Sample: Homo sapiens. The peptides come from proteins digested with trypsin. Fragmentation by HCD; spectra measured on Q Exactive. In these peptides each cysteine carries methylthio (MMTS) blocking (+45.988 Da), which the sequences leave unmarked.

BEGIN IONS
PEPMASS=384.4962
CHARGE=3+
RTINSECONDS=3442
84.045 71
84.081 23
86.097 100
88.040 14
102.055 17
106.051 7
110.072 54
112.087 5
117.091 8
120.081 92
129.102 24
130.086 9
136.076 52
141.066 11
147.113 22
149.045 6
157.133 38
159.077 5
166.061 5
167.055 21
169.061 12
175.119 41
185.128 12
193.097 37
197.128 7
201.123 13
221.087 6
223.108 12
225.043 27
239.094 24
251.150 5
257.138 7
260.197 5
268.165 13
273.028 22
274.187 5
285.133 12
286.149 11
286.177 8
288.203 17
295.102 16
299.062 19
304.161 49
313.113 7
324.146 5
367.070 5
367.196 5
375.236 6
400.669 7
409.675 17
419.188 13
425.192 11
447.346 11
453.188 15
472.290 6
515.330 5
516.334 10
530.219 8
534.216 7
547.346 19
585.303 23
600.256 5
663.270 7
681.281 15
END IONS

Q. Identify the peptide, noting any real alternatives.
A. EGFHFDDER 99%

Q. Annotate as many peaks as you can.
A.
* 175.119 = y1
* 304.161 = y2
* 419.188 = y3
* 534.216 = y4
* 681.281 = y5
* 409.675 = y6^2
* 286.149 = y2-18
* 663.270 = y5-18
* 400.669 = y6-18^2
* 169.061 = b2-18
* 453.188 = b4-18
* 600.256 = b5-18
* 102.055 = a1
* 159.077 = a2
* 84.045 = imm. E-18
* 88.040 = imm. D
* 110.072 = imm. H
* 112.087 = imm. R-17
* 120.081 = imm. F

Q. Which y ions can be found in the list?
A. y1, y2, y3, y4, y5 and y6.

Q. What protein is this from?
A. Cytoplasmic dynein 2 intermediate chain 1 (DYNC2I1, Q8WVS4), residues 263 to 271.